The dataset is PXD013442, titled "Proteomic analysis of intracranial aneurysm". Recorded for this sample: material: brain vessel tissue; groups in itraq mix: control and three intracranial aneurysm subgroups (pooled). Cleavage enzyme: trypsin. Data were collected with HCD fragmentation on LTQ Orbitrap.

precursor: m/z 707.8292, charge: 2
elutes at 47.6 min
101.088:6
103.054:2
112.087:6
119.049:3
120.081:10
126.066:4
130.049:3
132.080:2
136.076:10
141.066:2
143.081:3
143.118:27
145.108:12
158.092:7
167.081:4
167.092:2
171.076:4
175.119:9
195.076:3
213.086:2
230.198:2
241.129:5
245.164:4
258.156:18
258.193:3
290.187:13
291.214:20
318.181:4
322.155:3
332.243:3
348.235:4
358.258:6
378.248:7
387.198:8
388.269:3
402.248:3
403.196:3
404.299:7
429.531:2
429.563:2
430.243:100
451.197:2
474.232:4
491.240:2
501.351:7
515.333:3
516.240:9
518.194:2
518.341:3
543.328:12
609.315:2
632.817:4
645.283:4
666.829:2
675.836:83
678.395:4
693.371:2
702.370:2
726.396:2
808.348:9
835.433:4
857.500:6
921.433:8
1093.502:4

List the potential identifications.
[+144.1021]-LGDLYEEEM[+15.9949]R, 0.99

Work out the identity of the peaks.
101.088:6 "unknown"
103.054:2 "unknown"
112.087:6 "imm R-NH3"
119.049:3 "unknown"
120.081:10 "unknown"
126.066:4 "unknown"
130.049:3 "unknown"
132.080:2 "unknown"
136.076:10 "imm Y"
141.066:2 "unknown"
143.081:3 "unknown"
143.118:27 "unknown"
145.108:12 "tag ion"
158.092:7 "y1-NH3"
167.081:4 "unknown"
167.092:2 "unknown"
171.076:4 "unknown"
175.119:9 "y1"
195.076:3 "unknown"
213.086:2 "unknown"
230.198:2 "a1"
241.129:5 "unknown"
245.164:4 "unknown"
258.156:18 "y2-CH4SO"
258.193:3 "b1"
290.187:13 "unknown"
291.214:20 "unknown"
318.181:4 "unknown"
322.155:3 "y2"
332.243:3 "unknown"
348.235:4 "unknown"
358.258:6 "unknown"
378.248:7 "unknown"
387.198:8 "y3-CH4SO"
388.269:3 "unknown"
402.248:3 "a3"
403.196:3 "unknown"
404.299:7 "unknown"
429.531:2 "unknown"
429.563:2 "unknown"
430.243:100 "b3"
451.197:2 "y3"
474.232:4 "unknown"
491.240:2 "unknown"
501.351:7 "unknown"
515.333:3 "a4"
516.240:9 "y4-CH4SO"
518.194:2 "unknown"
518.341:3 "unknown"
543.328:12 "b4"
609.315:2 "unknown"
632.817:4 "unknown"
645.283:4 "y5-CH4SO"
666.829:2 "unknown"
675.836:83 "precursor-CH4SO++"
678.395:4 "unknown"
693.371:2 "unknown"
702.370:2 "unknown"
726.396:2 "unknown"
808.348:9 "y6-CH4SO"
835.433:4 "b6"
857.500:6 "unknown"
921.433:8 "y7-CH4SO"
1093.502:4 "unknown"